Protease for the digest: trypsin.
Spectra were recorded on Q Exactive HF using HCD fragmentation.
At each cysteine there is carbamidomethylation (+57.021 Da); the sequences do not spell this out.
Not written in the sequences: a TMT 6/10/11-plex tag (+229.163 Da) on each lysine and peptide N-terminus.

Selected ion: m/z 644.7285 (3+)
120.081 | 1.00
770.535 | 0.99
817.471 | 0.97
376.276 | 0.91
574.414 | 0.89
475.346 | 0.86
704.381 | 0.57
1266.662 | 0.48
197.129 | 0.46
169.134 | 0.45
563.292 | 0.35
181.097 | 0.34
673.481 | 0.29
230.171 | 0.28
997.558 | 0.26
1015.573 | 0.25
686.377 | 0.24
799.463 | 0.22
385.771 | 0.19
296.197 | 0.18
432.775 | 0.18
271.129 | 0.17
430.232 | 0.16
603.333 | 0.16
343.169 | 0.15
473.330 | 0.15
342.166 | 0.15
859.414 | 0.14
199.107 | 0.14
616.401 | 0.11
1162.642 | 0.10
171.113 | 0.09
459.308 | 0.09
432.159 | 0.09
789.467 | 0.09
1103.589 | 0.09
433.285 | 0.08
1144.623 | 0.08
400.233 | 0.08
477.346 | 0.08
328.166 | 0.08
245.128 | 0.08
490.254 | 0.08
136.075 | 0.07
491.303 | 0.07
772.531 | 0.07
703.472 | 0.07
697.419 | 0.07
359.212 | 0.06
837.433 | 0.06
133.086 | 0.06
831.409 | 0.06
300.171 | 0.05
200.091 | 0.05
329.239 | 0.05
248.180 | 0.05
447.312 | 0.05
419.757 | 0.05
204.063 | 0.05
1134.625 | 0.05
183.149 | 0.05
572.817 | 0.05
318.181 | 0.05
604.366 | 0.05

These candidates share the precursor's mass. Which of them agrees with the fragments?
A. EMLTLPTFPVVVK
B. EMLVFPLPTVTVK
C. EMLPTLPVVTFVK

The answer is A.

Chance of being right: 0.99
Peaks accounted for:
ion	m/z
y1+	376.28
y2+	475.35
y3+	574.41
y4+	673.48
y5+	770.54
y5++	385.77
y6++	459.31
b1+	359.21
b2+	490.25
b3+	603.33
b4+	704.38
b5+	817.47
b7+	1015.57
b8+	1162.64
b4-H2O+	686.38
b5-H2O+	799.46
b7-H2O+	997.56
b8-H2O+	1144.62
int PV-CO	169.13
int PT-CO	171.11
int PT-H2O	181.10
int PV	197.13
int PT	199.11
int FP	245.13
int PVV	296.20
imm(F)	120.08
cleaved tag	230.17